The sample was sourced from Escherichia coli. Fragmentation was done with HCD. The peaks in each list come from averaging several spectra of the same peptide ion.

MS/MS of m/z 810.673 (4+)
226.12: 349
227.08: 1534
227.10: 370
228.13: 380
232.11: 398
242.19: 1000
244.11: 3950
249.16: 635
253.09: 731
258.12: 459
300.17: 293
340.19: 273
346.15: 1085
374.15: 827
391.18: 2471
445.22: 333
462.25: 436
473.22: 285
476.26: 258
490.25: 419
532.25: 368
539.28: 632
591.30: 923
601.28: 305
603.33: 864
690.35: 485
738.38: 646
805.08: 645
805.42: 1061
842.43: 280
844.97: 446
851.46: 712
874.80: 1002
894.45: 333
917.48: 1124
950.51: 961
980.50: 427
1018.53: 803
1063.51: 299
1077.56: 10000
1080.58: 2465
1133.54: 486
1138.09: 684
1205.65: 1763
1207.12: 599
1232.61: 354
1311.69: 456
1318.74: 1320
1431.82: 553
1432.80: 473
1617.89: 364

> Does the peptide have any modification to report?
Modified: yes (carbamidomethylation on C12).

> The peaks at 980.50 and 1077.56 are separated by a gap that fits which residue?
Subtraction gives 97.06, which matches the residue mass of proline (P) (97.05).

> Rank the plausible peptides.
#1 WGFVGAPLHDPC(cam)TIAWLLKPELFTSVER | 0.99

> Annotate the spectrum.
y9 1077.56, b2 244.11, b3 391.18, y18²⁺ 1080.58, y10 1205.65, y11 1318.74, b24³⁺ 917.48, y22³⁺ 874.80, int(LK) 242.19, y25³⁺ 950.51, y10²⁺ 603.33, y27³⁺ 1018.53, int(HD) 253.09, y7 851.46, y19²⁺ 1138.09, y6 738.38, y9²⁺ 539.28, y12 1431.82, y12 13C 1432.80, int(AW) 258.12, y22²⁺ 1311.69, y14²⁺ 844.97, y8 980.50, int(VGA) 228.13, int(PE) 227.10, y13 1617.89, int(GAP) 226.12, int(WL) 300.17, int(PEL) 340.19

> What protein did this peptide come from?
Pyrimidine-specific ribonucleoside hydrolase RihA (rihA, P41409), residues 232 to 259.

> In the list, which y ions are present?
y6, y7, y8, y9, y10, y11, y12, y13, y14, y18, y19, y22, y25 and y27.

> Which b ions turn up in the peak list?
b2, b3 and b24.

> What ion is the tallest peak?
The m/z 1077.56 peak is y9, meaning the last 9 residues (PELFTSVER), charge 1+.